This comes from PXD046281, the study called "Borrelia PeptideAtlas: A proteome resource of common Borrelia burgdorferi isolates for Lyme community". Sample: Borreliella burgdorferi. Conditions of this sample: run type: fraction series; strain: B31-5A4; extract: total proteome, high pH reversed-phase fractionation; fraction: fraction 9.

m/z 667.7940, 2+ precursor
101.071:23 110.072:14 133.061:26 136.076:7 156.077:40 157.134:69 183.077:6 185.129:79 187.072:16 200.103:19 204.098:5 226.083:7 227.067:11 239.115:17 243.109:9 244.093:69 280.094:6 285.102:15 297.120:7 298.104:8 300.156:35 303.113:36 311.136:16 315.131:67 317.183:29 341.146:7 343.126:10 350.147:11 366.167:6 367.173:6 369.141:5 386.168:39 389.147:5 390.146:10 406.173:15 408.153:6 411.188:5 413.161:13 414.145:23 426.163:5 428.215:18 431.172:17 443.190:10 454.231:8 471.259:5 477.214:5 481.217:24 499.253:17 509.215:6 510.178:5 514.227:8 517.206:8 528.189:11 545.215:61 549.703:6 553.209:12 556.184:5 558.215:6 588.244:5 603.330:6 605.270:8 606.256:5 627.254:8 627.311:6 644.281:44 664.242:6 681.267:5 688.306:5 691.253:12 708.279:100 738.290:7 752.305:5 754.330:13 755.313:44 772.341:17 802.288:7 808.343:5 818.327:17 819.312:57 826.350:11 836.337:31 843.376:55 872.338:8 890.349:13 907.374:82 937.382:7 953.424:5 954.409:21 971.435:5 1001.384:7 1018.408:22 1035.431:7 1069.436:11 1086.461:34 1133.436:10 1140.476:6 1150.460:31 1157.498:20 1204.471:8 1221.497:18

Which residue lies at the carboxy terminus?
H (histidine).

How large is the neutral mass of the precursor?
(m/z − 1.00728) × 2 = 1333.573 Da.

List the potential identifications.
IADQAQYNQM(ox)H (firm)

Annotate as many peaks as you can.
156.077 y1+
303.113 y2+
431.172 y3+
545.215 y4+
708.279 y5+
836.337 y6+
907.374 y7+
1035.431 y8+
1150.460 y9+
1221.497 y10+
185.129 b2+
300.156 b3+
428.215 b4+
499.253 b5+
627.311 b6+
239.115 y2-CH4SO+
285.102 y2-H2O+
367.173 y3-CH4SO+
413.161 y3-H2O+
414.145 y3-NH3+
481.217 y4-CH4SO+
528.189 y4-NH3+
644.281 y5-CH4SO+
691.253 y5-NH3+
772.341 y6-CH4SO+
819.312 y6-NH3+
843.376 y7-CH4SO+
890.349 y7-NH3+
971.435 y8-CH4SO+
1018.408 y8-NH3+
1086.461 y9-CH4SO+
1133.436 y9-NH3+
1157.498 y10-CH4SO+
1204.471 y10-NH3+
411.188 b4-NH3+
157.134 a2+
471.259 a5+
187.072 int. AD
200.103 int. QA
243.109 int. NQ
244.093 int. DQ
315.131 int. ADQ
386.168 int. ADQA
390.146 int. NQM(ox)
406.173 int. QYN
443.190 int. DQAQ
477.214 int. AQYN
553.209 int. YNQM(ox)
101.071 imm. Q
110.072 imm. H
136.076 imm. Y

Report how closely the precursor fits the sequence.
Expected m/z 667.7933; deviation +1.0 ppm.

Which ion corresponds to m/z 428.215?
Identity of m/z 428.215: b4+ - the first 4 residues (IADQ), charge 1+.

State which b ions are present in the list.
b2, b3, b4, b5 and b6.

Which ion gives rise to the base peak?
The peak at m/z 708.279 is the ion y5+, which here means the last 5 residues (YNQMH), charge 1+.